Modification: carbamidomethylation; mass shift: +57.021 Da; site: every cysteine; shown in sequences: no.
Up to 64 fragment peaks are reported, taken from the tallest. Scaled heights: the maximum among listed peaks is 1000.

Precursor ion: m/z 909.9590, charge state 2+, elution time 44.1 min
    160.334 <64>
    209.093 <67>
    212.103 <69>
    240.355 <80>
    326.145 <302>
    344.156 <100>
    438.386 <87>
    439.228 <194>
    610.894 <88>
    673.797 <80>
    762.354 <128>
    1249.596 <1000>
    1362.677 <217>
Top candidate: NGATIIPNLYAVGECAR, probability 90%
Mods: only the fixed ones | Monoisotopic mass: 1817.9094 Da | Mass error: -3.3 ppm | Explained intensity: 81% | Protein's organism: Flavobacterium johnsoniae | Precursor neutral mass: 1817.903 Da | Order not shown by the fragments: N1-T4, P7-Y10, A11-R17
Fragment annotation:
212.103 internal-PN
326.145 b4-H2O
344.156 b4
439.228 b5-H2O
762.354 y7
1249.596 y11
1362.677 y12

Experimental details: Source organism: Flavobacterium johnsoniae UW101. Recorded for this sample: strain: UW101; extract: SDS-PAGE gel bands, trypsin digest. Cleavage enzyme: trypsin. Acquisition was done on Orbitrap Fusion Lumos.